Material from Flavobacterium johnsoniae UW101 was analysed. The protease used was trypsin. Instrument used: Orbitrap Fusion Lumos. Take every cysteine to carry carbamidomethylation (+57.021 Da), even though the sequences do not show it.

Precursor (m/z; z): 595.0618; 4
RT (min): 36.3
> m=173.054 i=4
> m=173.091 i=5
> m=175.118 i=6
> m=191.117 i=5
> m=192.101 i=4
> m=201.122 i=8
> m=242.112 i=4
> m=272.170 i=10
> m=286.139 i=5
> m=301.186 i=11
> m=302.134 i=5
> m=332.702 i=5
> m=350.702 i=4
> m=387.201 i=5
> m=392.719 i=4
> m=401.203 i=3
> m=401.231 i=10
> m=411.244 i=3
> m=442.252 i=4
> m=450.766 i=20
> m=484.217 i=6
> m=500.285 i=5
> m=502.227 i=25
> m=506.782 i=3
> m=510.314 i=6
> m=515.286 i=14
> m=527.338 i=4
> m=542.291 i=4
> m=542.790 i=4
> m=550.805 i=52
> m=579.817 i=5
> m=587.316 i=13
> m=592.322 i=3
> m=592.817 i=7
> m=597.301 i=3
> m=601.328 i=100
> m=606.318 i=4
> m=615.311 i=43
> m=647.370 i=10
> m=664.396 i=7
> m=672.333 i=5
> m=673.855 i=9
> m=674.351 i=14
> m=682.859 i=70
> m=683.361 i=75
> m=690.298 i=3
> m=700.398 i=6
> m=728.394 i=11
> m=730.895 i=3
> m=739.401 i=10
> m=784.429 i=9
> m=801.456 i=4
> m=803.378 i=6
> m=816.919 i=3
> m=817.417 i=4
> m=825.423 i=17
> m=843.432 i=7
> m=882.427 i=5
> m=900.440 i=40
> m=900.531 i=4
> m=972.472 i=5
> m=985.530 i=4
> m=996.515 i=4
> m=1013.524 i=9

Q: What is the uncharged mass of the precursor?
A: 2376.218 Da. Working: subtract the proton mass 1.00728 from the m/z, then multiply by 4.

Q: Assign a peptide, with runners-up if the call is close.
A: {"(-17.03)-QFKDIIGDIYTAEVHHVRPR": "99%"}

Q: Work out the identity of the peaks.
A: y1 (175.118) | y2 (272.170) | y4 (527.338) | y5 (664.396) | y5 2+ (332.702) | y6 (801.456) | y6 2+ (401.231) | y7 (900.531) | y7 2+ (450.766) | y8 2+ (515.286) | y9 2+ (550.805) | y10 2+ (601.328) | y11 2+ (682.859) | y12 2+ (739.401) | y14 2+ (825.423) | b3 (387.201) | b4 (502.227) | b5 (615.311) | b6 (728.394) | b8 (900.440) | b9 (1013.524) | y3-NH3 (411.244) | y4-NH3 (510.314) | y5-NH3 (647.370) | y6-NH3 (784.429) | y6-NH3 2+ (392.719) | y7-NH3 2+ (442.252) | y9-NH3 2+ (542.291) | y10-H2O 2+ (592.322) | y10-NH3 2+ (592.817) | y11-H2O 2+ (673.855) | y11-NH3 2+ (674.351) | y14-NH3 2+ (816.919) | b4-H2O (484.217) | b5-H2O (597.301) | b8-H2O (882.427) | a5 (587.316) | a6 (700.398) | a9 (985.530) | GD internal (173.054) | TA internal (173.091) | IGD internal (286.139) | TAE internal (302.134) | TAEV internal (401.203) | y9-NH3 2+ 13C (542.790) | y11 2+ 13C (683.361) | y14-NH3 2+ 13C (817.417)

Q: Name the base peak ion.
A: The peak at m/z 601.328 comes from y10 2+, that is, the last 10 residues (TAEVHHVRPR), charge 2+.

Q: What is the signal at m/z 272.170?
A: m/z: 272.170 | Ion: y2 | Description: the last 2 residues (PR), charge 1+

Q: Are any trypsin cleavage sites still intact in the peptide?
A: Cleavage was missed after K3, for a total of 1.